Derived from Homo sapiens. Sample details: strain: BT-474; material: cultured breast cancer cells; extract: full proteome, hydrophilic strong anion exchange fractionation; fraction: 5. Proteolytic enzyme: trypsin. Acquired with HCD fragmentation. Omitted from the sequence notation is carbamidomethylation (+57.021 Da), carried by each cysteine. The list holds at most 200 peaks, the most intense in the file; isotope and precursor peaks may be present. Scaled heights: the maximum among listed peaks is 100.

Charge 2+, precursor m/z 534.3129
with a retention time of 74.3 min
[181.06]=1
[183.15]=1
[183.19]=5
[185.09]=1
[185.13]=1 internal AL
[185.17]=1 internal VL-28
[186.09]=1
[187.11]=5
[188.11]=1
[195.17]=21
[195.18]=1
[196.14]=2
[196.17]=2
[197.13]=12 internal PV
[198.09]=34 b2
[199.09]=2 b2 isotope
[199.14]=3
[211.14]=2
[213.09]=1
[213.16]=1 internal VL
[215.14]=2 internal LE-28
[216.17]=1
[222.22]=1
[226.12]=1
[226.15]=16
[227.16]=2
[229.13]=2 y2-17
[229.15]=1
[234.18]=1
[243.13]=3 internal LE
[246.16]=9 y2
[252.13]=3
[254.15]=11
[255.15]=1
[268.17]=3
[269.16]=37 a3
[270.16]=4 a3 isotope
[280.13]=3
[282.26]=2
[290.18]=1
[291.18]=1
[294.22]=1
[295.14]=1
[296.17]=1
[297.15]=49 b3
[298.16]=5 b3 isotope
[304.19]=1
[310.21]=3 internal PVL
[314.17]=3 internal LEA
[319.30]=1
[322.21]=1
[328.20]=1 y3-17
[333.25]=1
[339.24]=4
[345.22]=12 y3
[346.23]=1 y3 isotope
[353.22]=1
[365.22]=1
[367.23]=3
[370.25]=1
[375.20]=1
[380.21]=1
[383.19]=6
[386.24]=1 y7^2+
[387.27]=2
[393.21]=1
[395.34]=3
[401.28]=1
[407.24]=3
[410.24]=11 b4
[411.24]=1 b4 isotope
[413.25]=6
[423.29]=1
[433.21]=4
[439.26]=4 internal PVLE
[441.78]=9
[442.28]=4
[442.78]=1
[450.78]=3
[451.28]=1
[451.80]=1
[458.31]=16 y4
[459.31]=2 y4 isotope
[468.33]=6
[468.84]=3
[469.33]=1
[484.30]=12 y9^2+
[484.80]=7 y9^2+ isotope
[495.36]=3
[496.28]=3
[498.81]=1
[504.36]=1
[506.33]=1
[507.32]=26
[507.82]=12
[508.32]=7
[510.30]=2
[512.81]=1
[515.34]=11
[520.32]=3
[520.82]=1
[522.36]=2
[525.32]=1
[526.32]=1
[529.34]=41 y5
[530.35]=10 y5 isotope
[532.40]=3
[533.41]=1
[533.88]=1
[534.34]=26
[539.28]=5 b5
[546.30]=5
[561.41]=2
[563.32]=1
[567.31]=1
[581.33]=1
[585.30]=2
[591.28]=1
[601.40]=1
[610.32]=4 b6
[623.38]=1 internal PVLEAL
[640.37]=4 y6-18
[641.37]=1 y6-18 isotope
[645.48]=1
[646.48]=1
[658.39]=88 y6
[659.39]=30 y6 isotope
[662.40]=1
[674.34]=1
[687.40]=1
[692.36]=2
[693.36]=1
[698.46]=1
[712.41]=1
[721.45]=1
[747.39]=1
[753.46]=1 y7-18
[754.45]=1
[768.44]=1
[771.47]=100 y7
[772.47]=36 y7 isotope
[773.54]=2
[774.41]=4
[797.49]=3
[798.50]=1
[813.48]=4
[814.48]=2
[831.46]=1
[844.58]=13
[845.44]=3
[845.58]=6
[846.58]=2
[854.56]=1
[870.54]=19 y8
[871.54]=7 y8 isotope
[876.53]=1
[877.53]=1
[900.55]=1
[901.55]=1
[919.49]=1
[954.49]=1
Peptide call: [+43.0058]-GPVLEALVAR (confidence 0.99)
PTMs: carbamylation on the N-terminus; Theoretical neutral mass: 1066.6135 Da; Precursor mass error: -2.1 ppm; Cleavages seen: 8 of 9; Measured neutral mass: 1066.611 Da; Order not shown by the fragments: A9-R10